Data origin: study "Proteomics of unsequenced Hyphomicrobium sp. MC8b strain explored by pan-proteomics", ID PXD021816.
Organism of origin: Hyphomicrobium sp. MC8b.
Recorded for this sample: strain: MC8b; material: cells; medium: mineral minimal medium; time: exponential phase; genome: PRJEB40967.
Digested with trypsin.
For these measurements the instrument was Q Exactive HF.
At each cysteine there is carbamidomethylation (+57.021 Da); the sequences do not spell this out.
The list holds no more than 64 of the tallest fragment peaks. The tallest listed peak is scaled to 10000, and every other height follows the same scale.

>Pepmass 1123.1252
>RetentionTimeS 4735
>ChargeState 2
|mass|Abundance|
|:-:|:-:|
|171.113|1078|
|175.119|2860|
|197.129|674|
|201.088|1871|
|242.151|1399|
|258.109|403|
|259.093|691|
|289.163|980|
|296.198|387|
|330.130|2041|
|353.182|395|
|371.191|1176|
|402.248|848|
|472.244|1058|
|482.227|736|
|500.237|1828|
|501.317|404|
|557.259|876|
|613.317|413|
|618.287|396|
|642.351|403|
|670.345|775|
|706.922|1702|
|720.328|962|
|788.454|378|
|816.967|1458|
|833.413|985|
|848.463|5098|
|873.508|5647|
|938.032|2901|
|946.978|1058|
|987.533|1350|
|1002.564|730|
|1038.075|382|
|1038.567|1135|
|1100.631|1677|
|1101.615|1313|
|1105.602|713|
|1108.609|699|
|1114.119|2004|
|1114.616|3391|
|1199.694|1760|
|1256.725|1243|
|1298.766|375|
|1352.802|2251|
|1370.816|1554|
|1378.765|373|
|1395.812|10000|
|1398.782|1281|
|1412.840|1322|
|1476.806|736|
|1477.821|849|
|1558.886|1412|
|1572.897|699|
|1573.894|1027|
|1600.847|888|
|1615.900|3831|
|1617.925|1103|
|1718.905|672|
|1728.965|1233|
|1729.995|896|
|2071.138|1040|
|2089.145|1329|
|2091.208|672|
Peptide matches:
- AVAET[Formyl]IGYPVVIRPSYVLGGR	0.90
Modified residues: formylation on T5
Chemical formula: C103H165N27O29
Mass error: +4.1 ppm
Backbone bonds with an ion: 12 of 20
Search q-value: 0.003
Order not fixed by the main ion series: A1-V2, P9-R13, P14-Y16
Interpreted peaks: y13-NH3 (1395.812); y16++ (873.508); y8 (848.463); y15-NH3 (1615.900); precursor-NH3++ (1114.616); y17++ (938.032); y1 (175.119); int. AET[Formyl] (330.130); precursor-H2O++ (1114.119); int. AE (201.088); b5 (500.237); y11-NH3 (1199.694); y13++ (706.922); y10-NH3 (1100.631); y15++ (816.967); y14-NH3 (1558.886); b3 (242.151); y9-NH3 (987.533); y13 (1412.840); y16-NH3 (1728.965); b4 (371.191); b2 (171.113); a5 (472.244); b20 (2071.138); b8 (833.413); y3 (289.163); b14-NH3 (1477.821); y4 (402.248); b7 (670.345); b5-H2O (482.227); b14-H2O (1476.806); y18++ (1002.564); int. ET[Formyl] (259.093); int. PV (197.129); b6 (613.317); y5 (501.317); a7 (642.351); b4-H2O (353.182); int. PVV (296.198); y19++ (1038.075); y14++ (788.454); y12-NH3 (1298.766)